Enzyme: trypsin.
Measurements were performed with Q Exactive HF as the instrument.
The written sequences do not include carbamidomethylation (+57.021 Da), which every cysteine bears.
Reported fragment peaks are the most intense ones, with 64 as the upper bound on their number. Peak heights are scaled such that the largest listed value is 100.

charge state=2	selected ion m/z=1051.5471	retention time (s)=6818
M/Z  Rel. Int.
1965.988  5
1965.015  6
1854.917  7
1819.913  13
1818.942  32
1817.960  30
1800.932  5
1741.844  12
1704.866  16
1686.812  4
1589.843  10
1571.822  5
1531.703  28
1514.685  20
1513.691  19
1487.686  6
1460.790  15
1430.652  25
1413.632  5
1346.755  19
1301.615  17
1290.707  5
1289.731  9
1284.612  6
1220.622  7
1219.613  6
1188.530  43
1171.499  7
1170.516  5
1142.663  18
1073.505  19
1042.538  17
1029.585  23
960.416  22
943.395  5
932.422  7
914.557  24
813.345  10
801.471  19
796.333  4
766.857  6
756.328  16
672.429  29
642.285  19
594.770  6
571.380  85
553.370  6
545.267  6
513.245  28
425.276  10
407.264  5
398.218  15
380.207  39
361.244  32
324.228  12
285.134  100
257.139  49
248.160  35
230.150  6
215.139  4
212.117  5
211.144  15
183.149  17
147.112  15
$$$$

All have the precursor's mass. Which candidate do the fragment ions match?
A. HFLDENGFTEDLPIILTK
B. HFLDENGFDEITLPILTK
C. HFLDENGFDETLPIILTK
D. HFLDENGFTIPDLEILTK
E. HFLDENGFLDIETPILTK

It's E: HFLDENGFLDIETPILTK.

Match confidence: near certain, 99%
Interpreted peaks:
- 147.112: y1 +K
- 248.160: y2 +T
- 361.244: y3 +L
- 571.380: y5 +PI
- 672.429: y6 +T
- 801.471: y7 +E
- 914.557: y8 +I
- 1029.585: y9 +D
- 1142.663: y10 +L
- 1289.731: y11 +F
- 1346.755: y12 +G
- 1460.790: y13 +N
- 1589.843: y14 +E
- 1704.866: y15 +D
- 1817.960: y16 +L
- 1965.015: y17 +F
- 285.134: b2 +HF
- 398.218: b3 +L
- 513.245: b4 +D
- 642.285: b5 +E
- 756.328: b6 +N
- 813.345: b7 +G
- 960.416: b8 +F
- 1073.505: b9 +L
- 1188.530: b10 +D
- 594.770: b10²⁺
- 1301.615: b11 +I
- 1430.652: b12 +E
- 1531.703: b13 +T
- 1741.844: b15 +PI
- 1854.917: b16 +L
- 230.150: y2-H2O
- 553.370: y5-H2O
- 1571.822: y14-H2O
- 1800.932: y16-NH3
- 380.207: b3-H2O
- 796.333: b7-NH3
- 943.395: b8-NH3
- 1170.516: b10-H2O
- 1171.499: b10-NH3
- 1413.632: b12-NH3
- 1513.691: b13-H2O
- 1514.685: b13-NH3
- 257.139: a2
- 932.422: a8
- 1042.538: parent-H2O²⁺
- 183.149: internal-PI-CO
- 211.144: internal-PI
- 215.139: internal-LT
- 324.228: internal-PIL
- 425.276: internal-TPIL